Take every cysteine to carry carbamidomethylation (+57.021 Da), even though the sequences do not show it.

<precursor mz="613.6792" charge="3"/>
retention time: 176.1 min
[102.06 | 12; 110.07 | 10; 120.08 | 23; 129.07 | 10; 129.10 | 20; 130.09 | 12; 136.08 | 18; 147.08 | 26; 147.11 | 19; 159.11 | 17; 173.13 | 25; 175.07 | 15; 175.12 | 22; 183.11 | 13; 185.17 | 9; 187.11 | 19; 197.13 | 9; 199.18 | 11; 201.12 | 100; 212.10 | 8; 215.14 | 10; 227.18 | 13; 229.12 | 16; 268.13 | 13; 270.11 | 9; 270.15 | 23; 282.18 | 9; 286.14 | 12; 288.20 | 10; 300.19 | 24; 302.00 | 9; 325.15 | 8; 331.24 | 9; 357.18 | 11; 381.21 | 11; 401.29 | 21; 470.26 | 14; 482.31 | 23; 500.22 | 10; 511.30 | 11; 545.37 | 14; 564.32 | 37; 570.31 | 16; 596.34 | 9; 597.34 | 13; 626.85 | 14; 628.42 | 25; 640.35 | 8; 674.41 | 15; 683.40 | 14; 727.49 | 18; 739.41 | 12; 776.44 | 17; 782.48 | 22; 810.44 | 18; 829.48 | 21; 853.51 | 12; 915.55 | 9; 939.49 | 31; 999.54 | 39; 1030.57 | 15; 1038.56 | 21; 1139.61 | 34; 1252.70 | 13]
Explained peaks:
| m/z | ion |
|---|---|
| 147.11 | y1 +K |
| 511.30 | y4 +HQV |
| 640.35 | y5 +E |
| 739.41 | y6 +V |
| 810.44 | y7 +A |
| 939.49 | y8 +E |
| 1038.56 | y9 +V |
| 1139.61 | y10 +T |
| 570.31 | y10^2 |
| 1252.70 | y11 +L |
| 626.85 | y11^2 |
| 683.40 | y12^2 +I |
| 776.44 | y14^2 +SV |
| 175.07 | b2 +SS |
| 129.10 | y1-H2O |
| 130.09 | y1-NH3 |
| 270.15 | b3-H2O |
| 357.18 | b4-H2O |
| 147.08 | a2 |
| 282.18 | internal-ISV-H2O |
| 300.19 | internal-ISV |
| 102.06 | Imm-E |
| 110.07 | Imm-H |
Proposed sequence: SSISVILTVEAVEHQVK [almost certain, 99%]
Molecular formula: C81H139N21O27; Calculated mass: 1838.0149 Da; Error: +0.5 ppm; Protein's organism: Homo sapiens; Precursor neutral mass: 1838.016 Da; Stretches of unproven order: S4-V5, H14-V16

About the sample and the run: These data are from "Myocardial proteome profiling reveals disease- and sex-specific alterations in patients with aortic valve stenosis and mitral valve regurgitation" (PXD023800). Sample source (organism): Homo sapiens. Digestion enzyme: trypsin. Dissociation method: HCD.